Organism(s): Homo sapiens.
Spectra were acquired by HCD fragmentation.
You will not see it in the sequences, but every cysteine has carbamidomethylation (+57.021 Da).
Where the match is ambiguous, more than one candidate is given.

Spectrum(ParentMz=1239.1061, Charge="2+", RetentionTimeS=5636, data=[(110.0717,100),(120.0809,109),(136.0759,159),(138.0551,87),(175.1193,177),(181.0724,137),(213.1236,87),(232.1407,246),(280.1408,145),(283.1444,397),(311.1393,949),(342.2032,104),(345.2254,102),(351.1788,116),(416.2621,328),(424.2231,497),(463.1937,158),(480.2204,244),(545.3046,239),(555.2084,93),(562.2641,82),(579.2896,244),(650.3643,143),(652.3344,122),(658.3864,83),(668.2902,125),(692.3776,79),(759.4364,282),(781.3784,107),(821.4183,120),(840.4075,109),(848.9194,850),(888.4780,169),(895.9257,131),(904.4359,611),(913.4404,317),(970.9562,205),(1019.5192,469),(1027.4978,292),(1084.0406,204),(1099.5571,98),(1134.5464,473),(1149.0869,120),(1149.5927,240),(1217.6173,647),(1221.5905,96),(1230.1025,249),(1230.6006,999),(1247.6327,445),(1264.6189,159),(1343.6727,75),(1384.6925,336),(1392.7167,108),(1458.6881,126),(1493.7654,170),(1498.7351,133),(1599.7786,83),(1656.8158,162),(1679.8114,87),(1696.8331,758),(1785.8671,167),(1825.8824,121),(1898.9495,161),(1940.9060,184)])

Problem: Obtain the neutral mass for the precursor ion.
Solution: Computed: 2476.198 Da. Method: (m/z − 1.00728) × 2.

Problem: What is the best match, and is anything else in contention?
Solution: FYILDEPTNHLDMETIEALGR - 99%

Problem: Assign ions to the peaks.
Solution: b2 311.14, y15++ 848.92, y15 1696.83, y16-H2O++ 904.44, b3 424.22, y10 1134.55, y9 1019.52, y11 1247.63, a2 283.14, y12 1384.69, y4 416.26, y16++ 913.44, y18++ 1027.50, y7 759.44, parent-H2O++ 1230.10, y2 232.14, internal NHLD 480.22, y5 545.30, y17++ 970.96, y19++ 1084.04, y17 1940.91, y1 175.12, y8 888.48, imm Y 136.08, y13 1498.74, b12 1458.69, b5 652.33, y16 1825.88, imm F 120.08, y15-NH3++ 840.41, b6 781.38, internal ILD 342.20, y3 345.23, imm H 110.07, y15-NH3 1679.81, y6 658.39, y14 1599.78, b11 1343.67

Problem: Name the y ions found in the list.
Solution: y1, y2, y3, y4, y5, y6, y7, y8, y9, y10, y11, y12, y13, y14, y15, y16, y17, y18 and y19.